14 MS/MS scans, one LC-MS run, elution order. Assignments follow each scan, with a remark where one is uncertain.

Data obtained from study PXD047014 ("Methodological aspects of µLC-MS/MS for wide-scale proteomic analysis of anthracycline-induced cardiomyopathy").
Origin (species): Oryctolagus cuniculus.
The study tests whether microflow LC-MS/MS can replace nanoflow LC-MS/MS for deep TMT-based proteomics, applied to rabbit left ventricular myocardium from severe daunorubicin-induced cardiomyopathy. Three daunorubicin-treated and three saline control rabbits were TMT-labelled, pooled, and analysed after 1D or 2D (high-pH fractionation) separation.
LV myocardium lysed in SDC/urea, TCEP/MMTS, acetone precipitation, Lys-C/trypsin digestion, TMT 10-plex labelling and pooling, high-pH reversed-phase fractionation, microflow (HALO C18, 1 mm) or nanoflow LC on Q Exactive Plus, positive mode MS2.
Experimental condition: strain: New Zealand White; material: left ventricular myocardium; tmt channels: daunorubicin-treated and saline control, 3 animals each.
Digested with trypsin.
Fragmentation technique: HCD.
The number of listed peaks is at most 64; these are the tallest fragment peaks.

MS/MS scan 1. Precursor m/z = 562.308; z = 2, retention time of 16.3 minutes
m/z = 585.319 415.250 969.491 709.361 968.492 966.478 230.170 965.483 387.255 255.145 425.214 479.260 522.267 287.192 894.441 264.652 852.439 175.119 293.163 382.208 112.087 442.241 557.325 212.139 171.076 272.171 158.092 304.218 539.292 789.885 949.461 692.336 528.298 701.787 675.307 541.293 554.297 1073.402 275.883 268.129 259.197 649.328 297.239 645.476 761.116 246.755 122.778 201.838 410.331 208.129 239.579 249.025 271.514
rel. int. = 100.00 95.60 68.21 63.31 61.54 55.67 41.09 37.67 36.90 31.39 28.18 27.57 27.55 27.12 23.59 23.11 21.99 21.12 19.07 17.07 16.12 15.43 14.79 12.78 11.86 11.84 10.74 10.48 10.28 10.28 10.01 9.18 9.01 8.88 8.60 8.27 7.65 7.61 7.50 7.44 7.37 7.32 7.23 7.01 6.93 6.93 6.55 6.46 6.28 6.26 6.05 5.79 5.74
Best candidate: [+229.1629]-GQP[+15.9949]GPP[+15.9949]GPR
Reliability: 75%
Alternative assignments: none
Peak annotations: 175.119 y1; 272.171 y2; 442.241 y4; 539.292 y5; 709.361 y7; 287.192 b1; 415.250 b2; 528.298 b3; 585.319 b4; 852.439 b7; 158.092 y1-NH3; 255.145 y2-NH3; 425.214 y4-NH3; 522.267 y5-NH3; 692.336 y7-NH3; 259.197 a1; 387.255 a2; 557.325 a4; 171.076 internal P[+15.9949]G; 268.129 internal P[+15.9949]GP; 112.087 Imm-R-NH3; 230.170 whole tag

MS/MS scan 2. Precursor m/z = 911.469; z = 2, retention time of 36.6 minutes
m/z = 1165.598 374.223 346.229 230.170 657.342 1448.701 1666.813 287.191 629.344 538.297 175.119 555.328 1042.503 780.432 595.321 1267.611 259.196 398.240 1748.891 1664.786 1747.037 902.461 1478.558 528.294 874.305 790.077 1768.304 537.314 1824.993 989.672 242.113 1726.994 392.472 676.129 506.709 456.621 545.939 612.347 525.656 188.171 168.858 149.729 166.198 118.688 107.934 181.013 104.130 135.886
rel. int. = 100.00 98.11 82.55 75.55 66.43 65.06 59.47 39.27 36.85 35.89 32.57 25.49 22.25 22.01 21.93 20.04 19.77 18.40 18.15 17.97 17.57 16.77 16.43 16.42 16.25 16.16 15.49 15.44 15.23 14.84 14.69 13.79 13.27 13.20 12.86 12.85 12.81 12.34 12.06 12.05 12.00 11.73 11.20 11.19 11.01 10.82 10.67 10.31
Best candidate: [+229.1629]-GSPGEP[+15.9949]GSAGPAGPP[+15.9949]GLR
Reliability: 35%
Alternative assignments: none
Peak annotations: 175.119 y1; 555.328 y5; 612.347 y6; 780.432 y8; 1165.598 y13; 1448.701 y16; 287.191 b1; 374.223 b2; 528.294 b4; 657.342 b5; 1042.503 b10; 1267.611 b13; 538.297 y5-NH3; 595.321 y6-NH3; 259.196 a1; 346.229 a2; 629.344 a5; 902.461 parent-H2O^2+; 242.113 internal SPG; 230.170 whole tag

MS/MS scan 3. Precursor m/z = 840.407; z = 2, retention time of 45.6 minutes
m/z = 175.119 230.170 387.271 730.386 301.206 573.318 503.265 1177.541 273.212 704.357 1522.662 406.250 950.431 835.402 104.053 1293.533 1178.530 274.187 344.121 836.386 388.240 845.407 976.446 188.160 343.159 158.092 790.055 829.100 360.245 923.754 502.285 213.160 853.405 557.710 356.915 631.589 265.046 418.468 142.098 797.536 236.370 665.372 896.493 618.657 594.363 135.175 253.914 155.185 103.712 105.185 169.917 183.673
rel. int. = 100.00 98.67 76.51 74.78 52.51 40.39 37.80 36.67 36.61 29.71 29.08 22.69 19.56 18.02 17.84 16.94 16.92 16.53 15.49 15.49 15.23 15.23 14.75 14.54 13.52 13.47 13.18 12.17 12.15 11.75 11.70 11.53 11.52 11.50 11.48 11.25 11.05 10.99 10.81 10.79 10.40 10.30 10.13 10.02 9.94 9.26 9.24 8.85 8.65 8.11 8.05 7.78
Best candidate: [+229.1629]-ASNAMMN[+0.9840]NNDLVR
Reliability: 99%
Alternative assignments: none
Peak annotations: 175.119 y1; 274.187 y2; 387.271 y3; 730.386 y6; 845.407 y7; 976.446 y8; 301.206 b1; 388.240 b2; 502.285 b3; 573.318 b4; 704.357 b5; 835.402 b6; 950.431 b7; 1178.530 b9; 1293.533 b10; 158.092 y1-NH3; 273.212 a1; 360.245 a2; 213.160 internal LV; 343.159 internal NDL; 344.121 internal N[+0.9840]NN; 104.053 Imm-M; 230.170 whole tag

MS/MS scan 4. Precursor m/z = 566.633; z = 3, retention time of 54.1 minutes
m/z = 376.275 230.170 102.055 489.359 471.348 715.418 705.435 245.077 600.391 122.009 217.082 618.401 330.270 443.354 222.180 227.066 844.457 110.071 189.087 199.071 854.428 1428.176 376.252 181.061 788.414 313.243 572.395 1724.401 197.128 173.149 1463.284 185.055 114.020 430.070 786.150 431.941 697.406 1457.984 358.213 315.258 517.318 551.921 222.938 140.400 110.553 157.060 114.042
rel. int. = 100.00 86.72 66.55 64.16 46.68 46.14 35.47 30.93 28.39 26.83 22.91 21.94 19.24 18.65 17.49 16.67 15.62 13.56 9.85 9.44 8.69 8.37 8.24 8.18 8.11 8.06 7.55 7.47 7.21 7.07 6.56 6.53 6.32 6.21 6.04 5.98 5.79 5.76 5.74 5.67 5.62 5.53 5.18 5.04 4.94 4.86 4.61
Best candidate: K[+229.1629]LEDEC[+45.9877]SELK[+229.1629]
Reliability: 95%
Alternative assignments: none
Peak annotations: 376.275 y1; 489.359 y2; 618.401 y3; 705.435 y4; 854.428 y5; 471.348 b2; 600.391 b3; 715.418 b4; 358.213 b4^2+; 844.457 b5; 697.406 b4-H2O; 330.270 a1; 443.354 a2; 572.395 a3; 189.087 internal SE-CO; 199.071 internal SE-H2O; 217.082 internal SE; 227.066 internal ED-H2O; 245.077 internal ED; 102.055 Imm-E; 230.170 whole tag

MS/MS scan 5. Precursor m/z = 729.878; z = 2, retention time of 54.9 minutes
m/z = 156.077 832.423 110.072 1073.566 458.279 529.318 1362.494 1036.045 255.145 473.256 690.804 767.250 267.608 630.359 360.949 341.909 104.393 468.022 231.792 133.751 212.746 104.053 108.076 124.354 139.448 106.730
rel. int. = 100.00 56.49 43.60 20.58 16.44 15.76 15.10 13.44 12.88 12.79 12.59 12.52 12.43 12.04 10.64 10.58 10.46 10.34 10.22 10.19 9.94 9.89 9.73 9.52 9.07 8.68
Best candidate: [+229.1629]-DLATSDIQMVH
Reliability: 99%
Alternative assignments: none
Peak annotations: 156.077 y1; 255.145 y2; 458.279 b2; 529.318 b3; 630.359 b4; 832.423 b6; 1073.566 b8; 104.053 Imm-M; 110.072 Imm-H

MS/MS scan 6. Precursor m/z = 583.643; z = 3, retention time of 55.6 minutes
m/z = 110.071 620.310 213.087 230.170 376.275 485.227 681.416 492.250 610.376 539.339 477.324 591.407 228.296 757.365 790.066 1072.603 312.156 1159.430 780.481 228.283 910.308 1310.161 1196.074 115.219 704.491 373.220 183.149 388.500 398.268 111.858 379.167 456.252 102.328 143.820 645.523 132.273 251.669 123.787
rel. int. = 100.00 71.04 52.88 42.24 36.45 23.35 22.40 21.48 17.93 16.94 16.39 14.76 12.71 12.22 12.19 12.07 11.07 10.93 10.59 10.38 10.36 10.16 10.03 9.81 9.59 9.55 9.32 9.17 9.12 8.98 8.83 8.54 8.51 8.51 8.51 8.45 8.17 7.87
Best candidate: [+229.1629]-C[+45.9877]LQHPDVAAYK[+229.1629]
Reliability: 90%
Alternative assignments: none
Peak annotations: 376.275 y1; 539.339 y2; 610.376 y3; 681.416 y4; 780.481 y5; 379.167 b1; 492.250 b2; 620.310 b3; 757.365 b4; 485.227 b6^2+; 213.087 internal PD; 312.156 internal PDV; 110.071 Imm-H; 230.170 whole tag

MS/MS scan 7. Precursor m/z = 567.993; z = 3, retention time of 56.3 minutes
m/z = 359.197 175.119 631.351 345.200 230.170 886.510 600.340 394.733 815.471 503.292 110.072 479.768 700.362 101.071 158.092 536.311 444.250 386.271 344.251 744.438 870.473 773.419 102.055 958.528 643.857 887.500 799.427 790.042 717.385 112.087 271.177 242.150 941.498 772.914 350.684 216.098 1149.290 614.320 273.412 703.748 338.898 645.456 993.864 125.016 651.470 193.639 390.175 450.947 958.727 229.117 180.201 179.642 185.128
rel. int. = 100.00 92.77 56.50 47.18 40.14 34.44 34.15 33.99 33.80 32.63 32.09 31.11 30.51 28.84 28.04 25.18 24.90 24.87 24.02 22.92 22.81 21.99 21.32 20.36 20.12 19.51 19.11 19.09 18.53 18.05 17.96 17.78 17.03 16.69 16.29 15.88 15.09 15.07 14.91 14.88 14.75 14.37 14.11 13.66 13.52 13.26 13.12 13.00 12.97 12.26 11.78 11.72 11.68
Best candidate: [+229.1629]-RW[+15.9949]EVAALQSQLR
Reliability: 75%
Alternative assignments: none
Peak annotations: 175.119 y1; 503.292 y4; 631.351 y5; 744.438 y6; 815.471 y7; 886.510 y8; 386.271 b1; 193.639 b1^2+; 717.385 b3; 359.197 b3^2+; 887.500 b5; 444.250 b5^2+; 958.528 b6; 479.768 b6^2+; 536.311 b7^2+; 600.340 b8^2+; 643.857 b9^2+; 158.092 y1-NH3; 271.177 y2-NH3; 614.320 y5-NH3; 700.362 b3-NH3; 350.684 b3-NH3^2+; 799.427 b4-NH3; 870.473 b5-NH3; 941.498 b6-NH3; 185.128 internal AL; 216.098 internal QS; 229.117 internal EV; 242.150 internal LQ; 101.071 Imm-Q; 102.055 Imm-E; 112.087 Imm-R-NH3; 230.170 whole tag

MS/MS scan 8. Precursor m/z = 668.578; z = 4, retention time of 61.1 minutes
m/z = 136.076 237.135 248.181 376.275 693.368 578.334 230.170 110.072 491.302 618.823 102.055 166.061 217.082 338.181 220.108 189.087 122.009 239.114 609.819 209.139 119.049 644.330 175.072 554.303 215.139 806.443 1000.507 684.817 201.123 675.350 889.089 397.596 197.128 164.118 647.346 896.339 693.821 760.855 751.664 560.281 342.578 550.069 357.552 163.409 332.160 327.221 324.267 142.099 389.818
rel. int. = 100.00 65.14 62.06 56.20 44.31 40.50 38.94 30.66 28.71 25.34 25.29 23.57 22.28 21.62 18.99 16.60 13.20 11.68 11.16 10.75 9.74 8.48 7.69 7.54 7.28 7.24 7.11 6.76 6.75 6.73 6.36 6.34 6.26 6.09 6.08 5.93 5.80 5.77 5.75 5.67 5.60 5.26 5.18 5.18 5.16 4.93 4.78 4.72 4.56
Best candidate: [+229.1629]-VHTPSGAVEEC[+45.9877]YVSELDSDK[+229.1629] via the M+2 peak
Reliability: 90%
Alternative assignments: none
Peak annotations: 376.275 y1; 491.302 y2; 578.334 y3; 693.368 y4; 806.443 y5; 554.303 b9^2+; 618.823 b10^2+; 675.350 y4-H2O; 338.181 y4-H2O^2+; 609.819 b10-H2O^2+; 189.087 internal SE-CO; 217.082 internal SE; 239.114 internal HT; 102.055 Imm-E; 110.072 Imm-H; 136.076 Imm-Y; 230.170 whole tag

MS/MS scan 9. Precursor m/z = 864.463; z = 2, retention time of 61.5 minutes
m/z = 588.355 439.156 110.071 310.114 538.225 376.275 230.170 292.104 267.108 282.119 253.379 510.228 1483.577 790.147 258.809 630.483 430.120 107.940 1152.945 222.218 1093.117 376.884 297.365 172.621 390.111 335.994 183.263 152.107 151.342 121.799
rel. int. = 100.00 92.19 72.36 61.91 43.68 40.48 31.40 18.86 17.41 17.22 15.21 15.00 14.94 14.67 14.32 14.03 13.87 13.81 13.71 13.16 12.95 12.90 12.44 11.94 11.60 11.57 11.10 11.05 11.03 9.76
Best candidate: DGHEVVGVFTVPDK[+229.1629]
Reliability: 90%
Alternative assignments: none
Peak annotations: 376.275 y1; 588.355 y3; 310.114 b3; 439.156 b4; 538.225 b5; 292.104 b3-H2O; 282.119 a3; 510.228 a5; 267.108 internal HE; 110.071 Imm-H; 230.170 whole tag

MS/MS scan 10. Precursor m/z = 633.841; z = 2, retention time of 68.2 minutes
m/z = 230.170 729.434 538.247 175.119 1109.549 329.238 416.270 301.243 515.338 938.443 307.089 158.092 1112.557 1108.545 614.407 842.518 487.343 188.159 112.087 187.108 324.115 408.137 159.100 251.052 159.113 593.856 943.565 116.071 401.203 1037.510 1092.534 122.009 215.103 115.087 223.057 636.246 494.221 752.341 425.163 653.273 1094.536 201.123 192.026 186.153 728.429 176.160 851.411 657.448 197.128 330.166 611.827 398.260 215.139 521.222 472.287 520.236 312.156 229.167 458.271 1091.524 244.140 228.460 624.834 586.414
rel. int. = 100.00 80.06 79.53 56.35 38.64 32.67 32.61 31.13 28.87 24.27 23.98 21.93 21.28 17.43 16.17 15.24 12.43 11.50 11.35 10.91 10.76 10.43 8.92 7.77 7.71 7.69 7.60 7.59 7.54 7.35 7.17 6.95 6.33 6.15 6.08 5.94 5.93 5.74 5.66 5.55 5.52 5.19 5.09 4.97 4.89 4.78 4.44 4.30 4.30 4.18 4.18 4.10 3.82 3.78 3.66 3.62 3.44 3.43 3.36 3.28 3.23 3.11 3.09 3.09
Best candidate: [+229.1629]-VSVVDLTC[+45.9877]R
Reliability: 99%
Alternative assignments: none
Peak annotations: 175.119 y1; 324.115 y2; 425.163 y3; 538.247 y4; 653.273 y5; 752.341 y6; 851.411 y7; 938.443 y8; 329.238 b1; 416.270 b2; 515.338 b3; 614.407 b4; 729.434 b5; 842.518 b6; 943.565 b7; 158.092 y1-NH3; 307.089 y2-NH3; 408.137 y3-NH3; 520.236 y4-H2O; 521.222 y4-NH3; 636.246 y5-NH3; 398.260 b2-H2O; 301.243 a1; 487.343 a3; 586.414 a4; 624.834 parent-H2O^2+; 159.113 internal SV-CO; 187.108 internal SV; 197.128 internal LT-H2O; 215.103 internal VD; 215.139 internal LT; 223.057 internal TC[+45.9877]-CO; 251.052 internal TC[+45.9877]; 312.156 internal DLT-H2O; 330.166 internal DLT; 401.203 internal SVVD; 112.087 Imm-R-NH3; 230.170 whole tag

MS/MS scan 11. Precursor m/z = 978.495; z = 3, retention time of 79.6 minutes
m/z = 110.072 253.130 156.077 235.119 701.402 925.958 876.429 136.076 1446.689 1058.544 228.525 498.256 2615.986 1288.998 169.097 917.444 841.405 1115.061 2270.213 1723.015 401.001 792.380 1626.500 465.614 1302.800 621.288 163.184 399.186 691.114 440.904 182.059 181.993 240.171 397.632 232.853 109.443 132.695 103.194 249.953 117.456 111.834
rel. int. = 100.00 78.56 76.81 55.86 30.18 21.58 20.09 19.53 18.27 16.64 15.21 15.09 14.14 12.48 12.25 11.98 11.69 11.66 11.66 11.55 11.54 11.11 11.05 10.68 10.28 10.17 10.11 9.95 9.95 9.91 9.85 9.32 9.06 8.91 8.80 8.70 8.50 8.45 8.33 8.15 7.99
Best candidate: [+229.1629]-LGTAEIEDAMADHPAVPETAVIGYPH
Reliability: 90%
Alternative assignments: none
Peak annotations: 156.077 y1; 253.130 y2; 701.402 b5; 1058.544 b8; 1446.689 b12; 792.380 b13^2+; 876.429 b15^2+; 925.958 b16^2+; 235.119 y2-H2O; 169.097 internal PA; 399.186 internal PETA; 498.256 internal PETAV; 110.072 Imm-H; 136.076 Imm-Y

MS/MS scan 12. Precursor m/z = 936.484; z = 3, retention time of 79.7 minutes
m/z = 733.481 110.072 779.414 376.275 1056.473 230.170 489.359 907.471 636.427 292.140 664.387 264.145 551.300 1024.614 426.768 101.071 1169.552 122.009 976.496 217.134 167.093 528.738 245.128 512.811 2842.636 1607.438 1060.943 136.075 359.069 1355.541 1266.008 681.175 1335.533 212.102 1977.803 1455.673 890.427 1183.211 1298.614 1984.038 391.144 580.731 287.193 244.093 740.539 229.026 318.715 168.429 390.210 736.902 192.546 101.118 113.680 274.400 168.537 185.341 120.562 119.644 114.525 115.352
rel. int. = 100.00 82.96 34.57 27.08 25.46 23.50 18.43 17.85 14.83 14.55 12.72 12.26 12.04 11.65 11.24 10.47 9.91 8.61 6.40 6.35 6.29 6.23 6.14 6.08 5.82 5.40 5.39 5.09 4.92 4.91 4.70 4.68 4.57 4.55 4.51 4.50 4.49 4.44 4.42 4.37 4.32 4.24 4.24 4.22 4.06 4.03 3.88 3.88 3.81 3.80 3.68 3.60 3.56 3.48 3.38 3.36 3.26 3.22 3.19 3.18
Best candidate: [+229.1629]-GYTLDQC[+45.9877]IQTGVDNPGHPFIK[+229.1629]
Reliability: 99%
Alternative assignments: none
Peak annotations: 376.275 y1; 489.359 y2; 636.427 y3; 318.715 y3^2+; 733.481 y4; 1024.614 y7; 512.811 y7^2+; 287.193 b1; 551.300 b3; 664.387 b4; 779.414 b5; 907.471 b6; 1056.473 b7; 1169.552 b8; 1455.673 b11; 212.102 internal NP; 217.134 internal PF-CO; 244.093 internal DQ; 245.128 internal PF; 292.140 internal PGH; 391.144 internal QC[+45.9877]I; 101.071 Imm-Q; 110.072 Imm-H; 136.075 Imm-Y; 230.170 whole tag

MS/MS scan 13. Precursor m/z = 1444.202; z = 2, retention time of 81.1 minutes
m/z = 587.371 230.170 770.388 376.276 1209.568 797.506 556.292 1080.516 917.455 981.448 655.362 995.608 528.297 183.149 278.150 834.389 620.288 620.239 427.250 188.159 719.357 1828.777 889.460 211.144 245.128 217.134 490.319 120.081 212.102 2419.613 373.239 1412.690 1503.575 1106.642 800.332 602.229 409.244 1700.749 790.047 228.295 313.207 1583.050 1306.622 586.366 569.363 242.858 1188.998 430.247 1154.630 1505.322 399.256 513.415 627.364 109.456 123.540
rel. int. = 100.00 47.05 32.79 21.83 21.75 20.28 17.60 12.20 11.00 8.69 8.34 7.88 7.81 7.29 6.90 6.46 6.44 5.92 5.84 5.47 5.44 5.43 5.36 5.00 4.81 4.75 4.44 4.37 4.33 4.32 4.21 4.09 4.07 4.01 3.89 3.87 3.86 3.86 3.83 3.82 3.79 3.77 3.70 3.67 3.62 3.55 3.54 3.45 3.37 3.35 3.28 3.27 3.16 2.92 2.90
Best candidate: [+229.1629]-M[+15.9949]NEVDFYEPFMDEPTPIPNK[+229.1629]
Reliability: 90%
Alternative assignments: none
Peak annotations: 376.276 y1; 490.319 y2; 587.371 y3; 797.506 y5; 995.608 y7; 620.288 b3; 719.357 b4; 834.389 b5; 981.448 b6; 569.363 y3-H2O; 1106.642 y8-H2O; 427.250 b2-CH4SO; 556.292 b3-CH4SO; 655.362 b4-CH4SO; 770.388 b5-CH4SO; 917.455 b6-CH4SO; 1080.516 b7-CH4SO; 1209.568 b8-CH4SO; 1306.622 b9-CH4SO; 409.244 internal PTPI; 620.239 internal PFMDE; 120.081 Imm-F; 230.170 whole tag

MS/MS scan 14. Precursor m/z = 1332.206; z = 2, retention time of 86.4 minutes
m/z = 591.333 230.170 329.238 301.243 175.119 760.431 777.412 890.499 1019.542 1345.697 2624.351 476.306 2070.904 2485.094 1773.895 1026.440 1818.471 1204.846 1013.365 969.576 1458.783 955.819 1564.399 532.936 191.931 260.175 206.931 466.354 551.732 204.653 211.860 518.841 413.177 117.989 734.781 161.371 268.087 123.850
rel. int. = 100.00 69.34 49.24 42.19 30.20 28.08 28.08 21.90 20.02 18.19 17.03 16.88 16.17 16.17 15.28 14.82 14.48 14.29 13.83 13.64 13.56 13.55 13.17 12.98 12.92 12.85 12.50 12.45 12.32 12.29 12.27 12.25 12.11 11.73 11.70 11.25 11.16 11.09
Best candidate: [+229.1629]-VFDWIEANLSEQQIASNTLVR via the M+1 peak
Reliability: 50%
Alternative assignments: [+229.1629]-VFDWIEAN[+0.9840]LSEQQIASNTLVR (45%)
The 1 Da shift has two readings: isotope or deamidation.
Peak annotations for the leading candidate: 175.119 y1; 760.431 y7; 1345.697 y12; 1458.783 y13; 329.238 b1; 476.306 b2; 591.333 b3; 777.412 b4; 890.499 b5; 1019.542 b6; 301.243 a1; 230.170 whole tag